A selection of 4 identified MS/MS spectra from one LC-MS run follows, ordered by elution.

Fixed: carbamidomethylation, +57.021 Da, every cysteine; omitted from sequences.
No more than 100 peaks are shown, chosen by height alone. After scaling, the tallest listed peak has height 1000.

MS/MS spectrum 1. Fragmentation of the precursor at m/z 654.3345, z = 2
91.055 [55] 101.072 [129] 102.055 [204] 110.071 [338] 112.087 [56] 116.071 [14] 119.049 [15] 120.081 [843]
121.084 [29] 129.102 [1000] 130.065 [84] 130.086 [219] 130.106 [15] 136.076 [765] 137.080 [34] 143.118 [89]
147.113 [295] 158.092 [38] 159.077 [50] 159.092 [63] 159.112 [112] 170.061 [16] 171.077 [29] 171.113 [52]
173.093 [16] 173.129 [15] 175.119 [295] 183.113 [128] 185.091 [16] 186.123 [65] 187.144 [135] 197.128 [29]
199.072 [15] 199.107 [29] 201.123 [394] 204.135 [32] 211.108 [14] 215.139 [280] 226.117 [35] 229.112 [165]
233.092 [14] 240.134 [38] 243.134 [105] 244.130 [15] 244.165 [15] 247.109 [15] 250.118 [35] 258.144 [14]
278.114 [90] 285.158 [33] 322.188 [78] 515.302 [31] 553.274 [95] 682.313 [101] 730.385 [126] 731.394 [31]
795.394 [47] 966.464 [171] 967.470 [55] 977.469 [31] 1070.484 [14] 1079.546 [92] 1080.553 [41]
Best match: EVLGNLETYNR [99%]
Molecular formula: C56H90N16O20
Theoretical neutral mass: 1306.6517 Da
Mass error: +2.1 ppm
Share of listed intensity explained: 32%
Bonds covered: 6 of 10
Order not fixed by the main ion series: E1-V2, G4-N5, T8-N10
Identified fragments: 102.06 a1, 112.09 immonium R-NH3, 136.08 immonium Y, 137.08 immonium Y+i, 158.09 y1-NH3, 175.12 y1, 201.12 a2, 211.11 b2-H2O, 285.16 LGN internal, 553.27 y4, 682.31 y5, 795.39 y6, 966.46 y8, 967.47 y8+i, 1079.55 y9, 1080.55 y9+i

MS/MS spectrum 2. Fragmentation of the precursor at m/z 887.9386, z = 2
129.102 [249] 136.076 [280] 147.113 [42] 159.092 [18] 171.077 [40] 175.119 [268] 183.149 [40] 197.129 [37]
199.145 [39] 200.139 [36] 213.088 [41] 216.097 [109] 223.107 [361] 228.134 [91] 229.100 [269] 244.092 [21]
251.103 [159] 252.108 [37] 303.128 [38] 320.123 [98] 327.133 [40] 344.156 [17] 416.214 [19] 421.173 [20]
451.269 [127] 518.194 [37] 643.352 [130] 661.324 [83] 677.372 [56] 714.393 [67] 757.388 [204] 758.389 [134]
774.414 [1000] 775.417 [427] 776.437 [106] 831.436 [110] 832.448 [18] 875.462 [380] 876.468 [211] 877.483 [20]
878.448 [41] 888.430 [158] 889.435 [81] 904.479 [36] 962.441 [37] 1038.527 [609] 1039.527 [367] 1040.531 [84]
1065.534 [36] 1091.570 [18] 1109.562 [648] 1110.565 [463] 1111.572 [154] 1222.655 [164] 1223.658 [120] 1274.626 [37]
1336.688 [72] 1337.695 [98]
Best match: SYSTNLAYTPPEYLR [99%]
Molecular formula: C81H119N19O26
Theoretical neutral mass: 1773.8574 Da
Mass error: +3.0 ppm
Share of listed intensity explained: 78%
Bonds covered: 9 of 14
Order not fixed by the main ion series: S1-Y2, S3-T4, P10-E12, Y13-L14
Identified fragments: 136.08 immonium Y, 175.12 y1, 200.14 NL-CO internal, 216.10 TN internal, 223.11 a2, 228.13 NL internal, 251.10 b2, 252.11 b2+i, 303.13 STN internal, 320.12 b3-H2O, 416.21 STNL internal, 421.17 b4-H2O, 451.27 y3, 757.39 y6-NH3, 758.39 y6-NH3+i, 774.41 y6, 775.42 y6+i, 875.46 y7, 876.47 y7+i, 1038.53 y8, 1039.53 y8+i, 1040.53 y8+2i, 1109.56 y9, 1110.57 y9+i, 1111.57 y9+2i, 1222.66 y10, 1223.66 y10+i, 1336.69 y11, 1337.70 y11+i

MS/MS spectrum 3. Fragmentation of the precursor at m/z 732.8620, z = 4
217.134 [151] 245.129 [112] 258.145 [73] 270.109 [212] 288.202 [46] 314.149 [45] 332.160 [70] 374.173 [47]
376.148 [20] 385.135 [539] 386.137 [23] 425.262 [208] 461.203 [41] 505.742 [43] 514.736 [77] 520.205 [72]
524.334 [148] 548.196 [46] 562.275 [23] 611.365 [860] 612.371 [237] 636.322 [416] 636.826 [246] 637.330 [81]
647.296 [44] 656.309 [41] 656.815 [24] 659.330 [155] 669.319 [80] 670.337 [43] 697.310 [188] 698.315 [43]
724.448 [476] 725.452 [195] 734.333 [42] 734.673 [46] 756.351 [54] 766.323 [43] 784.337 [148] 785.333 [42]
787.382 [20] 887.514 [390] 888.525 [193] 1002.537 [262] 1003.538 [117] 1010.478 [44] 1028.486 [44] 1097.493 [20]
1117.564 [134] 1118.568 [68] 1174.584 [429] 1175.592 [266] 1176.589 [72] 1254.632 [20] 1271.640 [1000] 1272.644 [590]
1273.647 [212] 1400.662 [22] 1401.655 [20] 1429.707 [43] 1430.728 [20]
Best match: AVSPFEWHPFSITSAPGDDYLSVHIR [90%]
Molecular formula: C136H194N34O39
Theoretical neutral mass: 2927.4242 Da
Mass error: -1.8 ppm
Share of listed intensity explained: 87%
Bonds covered: 12 of 25
Order not fixed by the main ion series: A1-S3, P4-T13, S14-A15, I25-R26
Identified fragments: 217.13 PF-CO internal, 245.13 PF internal, 258.15 b3, 270.11 PGD internal, 288.20 y2, 314.15 SPF-H2O internal, 332.16 SPF internal, 374.17 PFE internal, 385.14 PGDD internal, 386.14 PGDD internal+i, 425.26 y3, 461.20 SPFE internal, 524.33 y4, 548.20 PGDDY internal, 611.37 y5, 612.37 y5+i, 636.32 y11^2, 636.83 y11^2+i, 637.33 y11^2+2i, 697.31 PFEWH internal, 698.32 PFEWH internal+i, 724.45 y6, 725.45 y6+i, 887.51 y7, 888.53 y7+i, 1002.54 y8, 1003.54 y8+i, 1117.56 y9, 1118.57 y9+i, 1174.58 y10, 1175.59 y10+i, 1176.59 y10+2i, 1271.64 y11, 1272.64 y11+i, 1273.65 y11+2i, 1429.71 y13

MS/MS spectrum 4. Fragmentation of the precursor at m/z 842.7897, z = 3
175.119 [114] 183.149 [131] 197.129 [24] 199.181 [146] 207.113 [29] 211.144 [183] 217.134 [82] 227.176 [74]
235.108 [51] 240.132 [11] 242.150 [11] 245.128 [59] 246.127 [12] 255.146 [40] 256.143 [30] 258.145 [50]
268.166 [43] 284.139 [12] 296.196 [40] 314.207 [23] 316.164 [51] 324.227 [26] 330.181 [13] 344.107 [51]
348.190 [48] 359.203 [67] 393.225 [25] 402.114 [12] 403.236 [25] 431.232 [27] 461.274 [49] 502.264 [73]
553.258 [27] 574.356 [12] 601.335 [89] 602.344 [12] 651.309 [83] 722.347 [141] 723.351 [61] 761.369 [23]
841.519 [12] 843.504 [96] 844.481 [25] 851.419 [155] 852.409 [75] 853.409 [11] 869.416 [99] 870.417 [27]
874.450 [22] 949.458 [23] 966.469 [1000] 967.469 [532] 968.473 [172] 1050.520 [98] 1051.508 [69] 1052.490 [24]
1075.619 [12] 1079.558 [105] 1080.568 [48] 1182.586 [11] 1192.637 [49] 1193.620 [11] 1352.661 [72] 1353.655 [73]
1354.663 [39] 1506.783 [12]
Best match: IISFLPLGYAVCLLPFAYESPR [99%]
Molecular formula: C122H184N26O30S
Theoretical neutral mass: 2525.3392 Da
Mass error: +3.2 ppm
Share of listed intensity explained: 80%
Bonds covered: 14 of 21
Order not fixed by the main ion series: P6-A10, Y18-E19, S20-P21
Identified fragments: 175.12 y1, 183.15 LP-CO internal, 199.18 a2, 207.11 SF-CO internal, 211.14 LP internal, 217.13 PF-CO internal, 227.18 b2, 235.11 SF internal, 245.13 PF internal, 255.15 y2-NH3, 268.17 PLG internal, 296.20 b3-H2O, 314.21 b3, 316.16 PFA internal, 324.23 LPL internal, 330.18 ISF-H2O internal, 348.19 ISF internal, 359.20 y3, 431.23 PLGY internal, 461.27 b4, 502.26 PLGYA internal, 574.36 b5, 601.34 PLGYAV internal, 651.31 y5, 722.35 y6, 723.35 y6+i, 869.42 y7, 870.42 y7+i, 966.47 y8, 967.47 y8+i, 968.47 y8+2i, 1075.62 b10, 1079.56 y9, 1080.57 y9+i, 1192.64 y10, 1352.66 y11, 1353.66 y11+i, 1354.66 y11+2i

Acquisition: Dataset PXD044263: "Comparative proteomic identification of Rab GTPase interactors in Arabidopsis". organism=Arabidopsis thaliana. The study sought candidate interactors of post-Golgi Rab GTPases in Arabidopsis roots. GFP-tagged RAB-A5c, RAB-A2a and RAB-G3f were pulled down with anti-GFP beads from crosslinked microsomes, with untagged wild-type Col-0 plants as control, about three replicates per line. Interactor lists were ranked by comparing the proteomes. Enzyme used for proteolysis: trypsin. Instrument used: Q Exactive.